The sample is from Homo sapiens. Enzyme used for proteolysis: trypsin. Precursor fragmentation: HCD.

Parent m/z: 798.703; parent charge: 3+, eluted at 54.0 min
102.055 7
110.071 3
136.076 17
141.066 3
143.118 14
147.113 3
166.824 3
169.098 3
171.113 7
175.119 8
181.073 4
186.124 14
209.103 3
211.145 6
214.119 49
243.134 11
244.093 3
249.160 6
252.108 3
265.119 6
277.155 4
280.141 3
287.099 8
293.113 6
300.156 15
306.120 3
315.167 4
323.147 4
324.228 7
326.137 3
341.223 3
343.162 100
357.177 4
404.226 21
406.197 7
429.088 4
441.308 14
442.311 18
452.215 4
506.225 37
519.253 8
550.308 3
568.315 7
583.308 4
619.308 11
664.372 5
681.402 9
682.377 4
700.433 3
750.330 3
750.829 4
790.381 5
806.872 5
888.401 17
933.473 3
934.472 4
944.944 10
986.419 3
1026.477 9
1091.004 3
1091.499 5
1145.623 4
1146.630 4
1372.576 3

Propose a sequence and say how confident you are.
(carb)-GLEYLYLNVHDEDRDDQTR (prob. 0.99)

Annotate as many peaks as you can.
E immonium (102.055); H immonium (110.071); Y immonium (136.076); y1 (175.119); a2 (186.124); b2 (214.119); internal-LE (243.134); internal-DQ (244.093); internal-YL-CO (249.160); internal-EY-CO (265.119); internal-YL (277.155); internal-EY (293.113); a3 (315.167); b3 (343.162); y3 (404.226); internal-LEY (406.197); b4 (506.225); y4 (519.253); b5 (619.308); y12^2+ (750.330); y12^2+ 13C (750.829); y6 (790.381); y13^2+ (806.872); y14^2+ (888.401); y15^2+ (944.944); y16^2+ (1026.477); y17^2+ (1091.004); y17^2+ 13C (1091.499)

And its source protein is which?
Cytoplasmic dynein 1 light intermediate chain 1 (DYNC1LI1, Q9Y6G9), residues 98 to 116.

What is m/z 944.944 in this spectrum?
The peak at m/z 944.944 is y15^2+: the last 15 residues (LYLNVHDEDRDDQTR), charge 2+.